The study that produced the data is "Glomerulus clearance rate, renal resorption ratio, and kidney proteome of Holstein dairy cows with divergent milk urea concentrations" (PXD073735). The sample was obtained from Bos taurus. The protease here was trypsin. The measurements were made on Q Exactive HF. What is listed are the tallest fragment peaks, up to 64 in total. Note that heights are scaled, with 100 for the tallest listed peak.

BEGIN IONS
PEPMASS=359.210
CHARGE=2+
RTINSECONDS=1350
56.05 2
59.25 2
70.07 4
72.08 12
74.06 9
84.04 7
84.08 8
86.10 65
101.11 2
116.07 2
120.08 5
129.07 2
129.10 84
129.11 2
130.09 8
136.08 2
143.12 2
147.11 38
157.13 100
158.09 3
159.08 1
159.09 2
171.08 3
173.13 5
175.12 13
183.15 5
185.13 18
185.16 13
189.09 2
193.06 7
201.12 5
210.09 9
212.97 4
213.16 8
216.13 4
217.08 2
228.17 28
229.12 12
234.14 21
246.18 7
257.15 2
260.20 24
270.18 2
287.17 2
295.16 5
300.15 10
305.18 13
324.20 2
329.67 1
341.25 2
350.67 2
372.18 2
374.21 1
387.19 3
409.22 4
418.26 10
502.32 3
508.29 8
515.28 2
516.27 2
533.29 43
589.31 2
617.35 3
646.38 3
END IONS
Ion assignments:
y_1	147.11
y_2	234.14
y_3	305.18
y_4	418.26
y_5	533.29
y_6	646.38
b_2	185.13
b_3	300.15
y_1-H2O	129.10
y_1-NH3	130.09
y_2-H2O	216.13
y_3-H2O	287.17
y_4-NH3 2+	201.12
y_5-H2O	515.28
a_2	157.13
internal AS	159.08
internal ID	229.12
internal DLAS	387.19
Imm-K-NH3	84.08
Imm-L/I	86.10
Imm-K	101.11
Ranked matches: {"AIDLASK": "confident, 98%"}
Modifications: none; Cleavages seen: 6 of 6; Measured neutral mass: 716.405 Da